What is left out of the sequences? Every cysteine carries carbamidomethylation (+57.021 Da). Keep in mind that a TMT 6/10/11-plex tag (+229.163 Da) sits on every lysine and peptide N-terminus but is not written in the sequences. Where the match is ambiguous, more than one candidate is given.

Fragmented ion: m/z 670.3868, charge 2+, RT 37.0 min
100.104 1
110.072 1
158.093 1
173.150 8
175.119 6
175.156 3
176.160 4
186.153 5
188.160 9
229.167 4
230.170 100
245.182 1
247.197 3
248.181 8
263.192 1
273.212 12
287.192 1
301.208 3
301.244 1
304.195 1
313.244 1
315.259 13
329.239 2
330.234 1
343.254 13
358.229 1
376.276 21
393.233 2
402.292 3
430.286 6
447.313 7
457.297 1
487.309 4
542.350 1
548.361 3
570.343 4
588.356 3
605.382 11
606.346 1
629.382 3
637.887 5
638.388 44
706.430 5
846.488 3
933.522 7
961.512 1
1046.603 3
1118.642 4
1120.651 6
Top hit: LSGM(+15.99)TGTAK, secure
Modifications: oxidation on M4
Chemical formula: C51[13C]8H104N12[15N]2O18S
Calculated mass: 1338.7583 Da
Precursor error: +0.6 ppm
Share of listed intensity explained: 70%
Bond coverage: 8 of 8
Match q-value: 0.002
Precursor neutral mass: 1338.759 Da
Residues the ladder does not order: none
What each peak is:
m/z 230.170: cleaved tag
m/z 315.259: a1
m/z 343.254: b1
m/z 376.276: y1
m/z 402.292: a2
m/z 430.286: b2
m/z 447.313: y2
m/z 487.309: b3
m/z 548.361: y3
m/z 570.343: b4-CH4SO
m/z 588.356: y4-NH3
m/z 605.382: y4
m/z 638.388: prec-CH4SO++
m/z 706.430: y5
m/z 846.488: y7-CH4SO
m/z 933.522: y8-CH4SO

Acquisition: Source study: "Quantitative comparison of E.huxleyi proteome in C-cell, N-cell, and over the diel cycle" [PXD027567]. The sample originates from Emiliania huxleyi. Digestion: trypsin. The peptide ions were fragmented by HCD; the mass spectrometer was Q Exactive HF.